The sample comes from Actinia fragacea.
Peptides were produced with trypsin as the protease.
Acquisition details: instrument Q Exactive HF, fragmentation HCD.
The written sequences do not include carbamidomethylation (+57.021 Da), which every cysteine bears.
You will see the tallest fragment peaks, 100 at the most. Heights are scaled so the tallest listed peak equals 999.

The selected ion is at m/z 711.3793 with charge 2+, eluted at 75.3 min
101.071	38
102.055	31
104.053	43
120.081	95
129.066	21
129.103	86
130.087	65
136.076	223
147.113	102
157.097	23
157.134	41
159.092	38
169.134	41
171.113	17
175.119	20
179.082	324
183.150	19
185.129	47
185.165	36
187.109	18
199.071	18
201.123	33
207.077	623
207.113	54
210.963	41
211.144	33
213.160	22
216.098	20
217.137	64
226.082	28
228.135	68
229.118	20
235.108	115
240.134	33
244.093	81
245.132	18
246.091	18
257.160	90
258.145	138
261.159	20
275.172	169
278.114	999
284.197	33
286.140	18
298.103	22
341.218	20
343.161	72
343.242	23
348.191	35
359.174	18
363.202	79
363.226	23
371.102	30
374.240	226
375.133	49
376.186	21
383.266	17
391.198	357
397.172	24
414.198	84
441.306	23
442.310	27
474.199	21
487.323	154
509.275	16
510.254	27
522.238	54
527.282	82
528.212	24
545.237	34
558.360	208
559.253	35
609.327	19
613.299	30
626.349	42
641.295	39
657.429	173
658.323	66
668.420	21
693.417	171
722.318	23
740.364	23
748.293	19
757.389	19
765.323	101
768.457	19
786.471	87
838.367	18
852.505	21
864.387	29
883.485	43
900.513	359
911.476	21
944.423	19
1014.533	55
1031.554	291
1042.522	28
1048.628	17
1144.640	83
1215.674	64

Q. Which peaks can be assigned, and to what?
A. 147.113 = y1 | 275.172 = y2 | 374.240 = y3 | 487.323 = y4 | 558.360 = y5 | 657.429 = y6 | 786.471 = y7 | 900.513 = y8 | 1031.554 = y9 | 1144.640 = y10 | 1215.674 = y11 | 207.077 = b1 | 278.114 = b2 | 391.198 = b3 | 522.238 = b4 | 765.323 = b6 | 864.387 = b7 | 129.103 = y1-H2O | 130.087 = y1-NH3 | 257.160 = y2-H2O | 258.145 = y2-NH3 | 768.457 = y7-H2O | 883.485 = y8-NH3 | 1014.533 = y9-NH3 | 748.293 = b6-NH3 | 179.082 = a1 | 363.202 = a3 | 157.134 = AL-CO internal | 171.113 = VA internal | 185.129 = AL internal | 185.165 = LV-CO internal | 201.123 = EV-CO internal | 213.160 = LV internal | 216.098 = NE-CO internal | 217.137 = LM-CO internal | 226.082 = NE-H2O internal | 228.135 = VQ internal | 229.118 = EV internal | 244.093 = NE internal | 245.132 = LM internal | 246.091 = MN internal | 284.197 = VAL internal | 341.218 = LVQ internal | 343.161 = NEV internal | 359.174 = LMN internal | 375.133 = MNE internal | 383.266 = VALV internal | 414.198 = NEVA internal | 474.199 = MNEV internal | 101.071 = Q immonium | 102.055 = E immonium | 104.053 = M immonium | 136.076 = Y immonium

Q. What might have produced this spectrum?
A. (carb)-YALMNEVALVQK (probable, 90%)

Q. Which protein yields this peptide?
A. Rootletin-like isoform X1 (LOC116290534, A0A6P8HCS5, Actinia tenebrosa), residues 1082 to 1093.

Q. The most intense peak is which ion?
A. m/z 278.114 represents b2, namely the first 2 residues (YA), charge 1+.

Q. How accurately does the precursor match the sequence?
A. The error is +3.9 ppm, given a calculated m/z of 711.3765.

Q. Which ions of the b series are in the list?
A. b1, b2, b3, b4, b6 and b7.